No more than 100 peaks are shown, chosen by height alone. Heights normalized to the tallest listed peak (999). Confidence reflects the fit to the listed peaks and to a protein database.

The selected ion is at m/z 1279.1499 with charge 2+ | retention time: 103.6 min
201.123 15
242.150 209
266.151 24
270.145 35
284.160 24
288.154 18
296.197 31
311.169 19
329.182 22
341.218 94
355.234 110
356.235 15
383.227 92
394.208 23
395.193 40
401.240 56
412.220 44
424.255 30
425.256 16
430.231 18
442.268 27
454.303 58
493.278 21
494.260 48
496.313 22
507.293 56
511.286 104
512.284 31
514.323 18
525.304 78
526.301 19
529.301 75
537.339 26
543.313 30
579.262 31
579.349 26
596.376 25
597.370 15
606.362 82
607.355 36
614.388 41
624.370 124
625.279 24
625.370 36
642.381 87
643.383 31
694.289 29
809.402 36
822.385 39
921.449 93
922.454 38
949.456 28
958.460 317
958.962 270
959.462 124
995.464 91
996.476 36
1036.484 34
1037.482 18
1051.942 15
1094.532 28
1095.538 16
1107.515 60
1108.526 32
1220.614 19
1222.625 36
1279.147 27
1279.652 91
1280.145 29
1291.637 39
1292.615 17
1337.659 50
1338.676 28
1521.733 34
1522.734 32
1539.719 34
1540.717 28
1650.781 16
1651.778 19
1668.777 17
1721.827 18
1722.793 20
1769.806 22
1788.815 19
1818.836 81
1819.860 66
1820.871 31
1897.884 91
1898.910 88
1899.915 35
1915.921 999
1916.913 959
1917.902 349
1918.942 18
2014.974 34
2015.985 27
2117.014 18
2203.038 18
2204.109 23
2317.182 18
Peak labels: [(201.123, "internal-LS"), (242.150, "b2"), (266.151, "internal-PPA"), (270.145, "internal-STV-H2O"), (288.154, "internal-STV"), (311.169, "internal-QLS-H2O"), (329.182, "internal-QLS"), (355.234, "b3"), (356.235, "b3 iso1"), (395.193, "internal-PPAE"), (401.240, "internal-LSTV"), (424.255, "b4-H2O"), (425.256, "b4-H2O iso1"), (430.231, "internal-QLST"), (442.268, "b4"), (525.304, "b5-H2O"), (543.313, "b5"), (579.262, "y5"), (614.388, "a6"), (624.370, "b6-H2O"), (625.279, "internal-PPAETE"), (625.370, "b6-H2O iso1"), (642.381, "b6"), (643.383, "b6 iso1"), (694.289, "y6"), (822.385, "y7"), (921.449, "y8"), (922.454, "y8 iso1"), (949.456, "y18-H2O++"), (958.460, "y18++"), (958.962, "y18++ iso1"), (959.462, "y18++ iso2"), (1036.484, "y9"), (1037.482, "y9 iso1"), (1107.515, "y10"), (1108.526, "y10 iso1"), (1220.614, "y11"), (1222.625, "y23++"), (1279.147, "prec++"), (1291.637, "y12"), (1521.733, "y14"), (1522.734, "y14 iso1"), (1650.781, "y15"), (1651.778, "y15 iso1"), (1721.827, "y16"), (1818.836, "y17"), (1897.884, "y18-H2O"), (1898.910, "y18-NH3"), (1899.915, "y18-NH3 iso1"), (1915.921, "y18"), (1916.913, "y18 iso1"), (1917.902, "y18 iso2"), (2014.974, "y19"), (2015.985, "y19 iso1"), (2203.038, "y21")]
Best match: IQLSTVPPAETEAIADVKDSDETK
Confidence: 99%
Calculated monoisotopic mass: 2556.2807 Da | Precursor error: +1.8 ppm | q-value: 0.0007 | Precursor neutral mass: 2556.285 Da | Specificity: one end was not made by the enzyme

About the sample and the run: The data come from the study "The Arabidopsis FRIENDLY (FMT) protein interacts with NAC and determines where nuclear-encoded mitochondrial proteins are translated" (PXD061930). Sampled organism(s): Arabidopsis thaliana. The sample: material: seedlings; time: 8 days growth, 6 h biotin labelling; medium: liquid medium; extract: streptavidin-purified biotinylated proteins, on-bead trypsin digest. Peptides were produced with trypsin as the protease. Instrument: Q Exactive Plus.